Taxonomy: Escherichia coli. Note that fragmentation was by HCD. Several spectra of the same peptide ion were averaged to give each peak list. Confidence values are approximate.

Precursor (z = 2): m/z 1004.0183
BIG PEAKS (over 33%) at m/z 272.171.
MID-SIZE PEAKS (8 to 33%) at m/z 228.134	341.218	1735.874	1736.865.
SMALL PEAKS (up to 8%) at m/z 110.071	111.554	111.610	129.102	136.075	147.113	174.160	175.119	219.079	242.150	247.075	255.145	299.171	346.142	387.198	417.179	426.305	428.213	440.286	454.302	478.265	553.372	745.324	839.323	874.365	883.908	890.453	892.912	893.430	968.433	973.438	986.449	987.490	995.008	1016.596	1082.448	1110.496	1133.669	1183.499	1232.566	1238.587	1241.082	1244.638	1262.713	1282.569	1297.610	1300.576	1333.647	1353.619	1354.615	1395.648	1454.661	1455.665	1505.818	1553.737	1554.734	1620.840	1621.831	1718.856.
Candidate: LNLLVTDKHVEGWDDPR
Assignment confidence: confident, 99%
Modified residues: none; Elemental formula: C89H139N25O28; Monoisotopic mass: 2006.0221 Da; Matched intensity: 76%; Cleavages seen: 14 of 16; Protein match: Glutamine--tRNA ligase (glnS, P00962); Location: 274-290; Protein's organism: Escherichia coli; Stretches of unproven order: L1-N2, G12-W13
Ions assigned: 110.071 -> H immonium | 175.119 -> y1 | 228.134 -> b2 | 255.145 -> y2-17 | 272.171 -> y2 | 341.218 -> b3 | 387.198 -> y3 | 426.305 -> a4 | 440.286 -> internal NLLV | 454.302 -> b4 | 553.372 -> b5 | 745.324 -> y6 | 874.365 -> y7 | 890.453 -> y15^2+ | 973.438 -> y8 | 995.008 -> precursor-18^2+ | 1016.596 -> b9-18 | 1110.496 -> y9 | 1133.669 -> b10 | 1238.587 -> y10 | 1262.713 -> b11 | 1353.619 -> y11 | 1354.615 -> y11 isotope | 1454.661 -> y12 | 1455.665 -> y12 isotope | 1505.818 -> b13 | 1553.737 -> y13 | 1554.734 -> y13 isotope | 1620.840 -> b14 | 1621.831 -> b14 isotope | 1718.856 -> b15-17 | 1735.874 -> b15 | 1736.865 -> b15 isotope